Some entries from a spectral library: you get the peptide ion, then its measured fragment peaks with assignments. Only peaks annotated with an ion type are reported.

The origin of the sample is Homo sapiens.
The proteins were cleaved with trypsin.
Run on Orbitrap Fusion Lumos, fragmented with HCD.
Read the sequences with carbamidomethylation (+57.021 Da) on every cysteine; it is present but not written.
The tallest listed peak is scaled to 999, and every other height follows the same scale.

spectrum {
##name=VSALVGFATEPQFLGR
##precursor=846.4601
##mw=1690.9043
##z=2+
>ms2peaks
1) (120.081, 117) "Imm-F"
2) (157.133, 74) "int AL-CO"
3) (159.077, 40) "int SA"
4) (169.097, 217) "b2-H2O"
5) (175.120, 127) "y1"
6) (185.128, 102) "int AL"
7) (185.165, 75) "int LV-CO"
8) (187.107, 45) "b2"
9) (213.160, 76) "int LV"
10) (232.140, 135) "y2"
11) (240.134, 742) "b3-H2O"
12) (258.145, 588) "b3"
13) (270.182, 35) "int LVG"
14) (272.160, 389) "int SAL"
15) (284.197, 33) "int ALV"
16) (304.164, 38) "int VGF"
17) (343.233, 416) "a4"
18) (345.224, 77) "y3"
19) (353.218, 123) "b4-H2O"
20) (371.228, 540) "b4"
21) (442.302, 38) "a5"
22) (470.295, 46) "b5"
23) (717.405, 641) "y6"
24) (947.493, 317) "y8"
25) (1018.533, 370) "y9"
26) (1165.609, 198) "y10"
27) (1222.619, 999) "y11"
28) (1321.682, 283) "y12"
29) (1434.770, 36) "y13"
}
Chance of being right: 99%

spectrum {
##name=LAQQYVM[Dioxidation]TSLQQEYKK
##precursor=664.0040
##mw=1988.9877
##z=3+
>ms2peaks
1) (101.071, 999) "Imm-Q"
2) (129.102, 561) "y1-H2O"
3) (130.086, 196) "y1-NH3"
4) (136.075, 566) "Imm-Y"
5) (147.113, 358) "y1"
6) (157.133, 683) "a2"
7) (185.128, 414) "b2"
8) (275.207, 186) "y2"
9) (438.270, 117) "y3"
10) (567.312, 113) "y4"
11) (644.314, 146) "y10 2+"
12) (693.849, 118) "y11 2+"
13) (695.365, 123) "y5"
14) (823.437, 149) "y6"
15) (830.890, 126) "y13-NH3 2+"
16) (894.923, 141) "y14-NH3 2+"
17) (936.515, 131) "y7"
18) (1023.546, 146) "y8"
19) (1124.583, 183) "y9"
20) (1287.624, 202) "y10"
}
Chance of being right: 90%

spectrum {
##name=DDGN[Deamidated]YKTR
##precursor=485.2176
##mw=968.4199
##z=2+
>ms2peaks
1) (112.088, 54) "Imm-R-NH3"
2) (136.076, 512) "Imm-Y"
3) (145.061, 38) "int DG-CO"
4) (173.056, 169) "int DG"
5) (175.120, 292) "y1"
6) (203.067, 683) "a2"
7) (231.062, 999) "b2"
8) (270.072, 37) "b3-H2O"
9) (276.167, 482) "y2"
10) (284.167, 119) "y4 2+"
11) (288.083, 322) "b3"
12) (361.187, 34) "y6-H2O 2+"
13) (370.190, 53) "y6 2+"
14) (385.101, 30) "b4-H2O"
15) (403.111, 144) "b4"
16) (404.263, 595) "y3"
17) (567.326, 848) "y4"
18) (682.353, 259) "y5"
19) (739.374, 447) "y6"
}
Chance of being right: 99%

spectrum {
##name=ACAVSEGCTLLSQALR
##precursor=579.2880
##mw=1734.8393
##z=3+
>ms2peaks
1) (101.071, 66) "Imm-Q"
2) (102.055, 97) "Imm-E"
3) (133.043, 230) "Imm-C(cam)"
4) (143.118, 161) "int AV-CO"
5) (171.112, 112) "int AV"
6) (175.119, 324) "y1"
7) (187.144, 125) "int TL-CO"
8) (189.087, 79) "int SE-CO"
9) (199.071, 54) "int SE-H2O"
10) (199.180, 171) "int LL-CO"
11) (204.080, 178) "a2"
12) (215.139, 110) "int TL"
13) (216.098, 86) "int SQ"
14) (217.082, 106) "int SE"
15) (227.175, 88) "int LL"
16) (232.075, 410) "b2"
17) (274.104, 81) "int SEG"
18) (287.133, 66) "int SQA"
19) (288.202, 74) "y2"
20) (303.112, 399) "b3"
21) (331.144, 95) "int CAV"
22) (359.240, 156) "y3"
23) (402.180, 157) "b4"
24) (487.297, 202) "y4"
25) (557.307, 60) "y5-NH3"
26) (574.329, 999) "y5"
27) (675.273, 57) "b7"
28) (687.414, 856) "y6"
29) (800.497, 236) "y7"
30) (901.541, 149) "y8"
}
Chance of being right: 99%

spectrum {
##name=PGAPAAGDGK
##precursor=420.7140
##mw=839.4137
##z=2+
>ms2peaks
1) (127.087, 161) "a2"
2) (129.103, 525) "y1-H2O"
3) (130.087, 77) "y1-NH3"
4) (141.102, 103) "int AP-CO"
5) (147.113, 84) "y1"
6) (155.082, 999) "b2"
7) (169.098, 122) "int AP"
8) (186.124, 55) "y2-H2O"
9) (198.124, 142) "a3"
10) (204.135, 320) "y2"
11) (226.119, 547) "b3"
12) (240.135, 154) "int APA"
13) (297.155, 49) "int GAPA"
14) (308.159, 93) "y7 2+"
15) (319.163, 42) "y3"
16) (323.171, 21) "b4"
17) (376.181, 112) "y4"
18) (412.183, 170) "int PAAGD"
19) (447.222, 152) "y5"
20) (518.259, 118) "y6"
21) (597.302, 68) "y7-H2O"
22) (615.312, 531) "y7"
23) (637.295, 24) "b8"
24) (686.351, 103) "y8"
25) (743.369, 244) "y9"
}
Chance of being right: 99%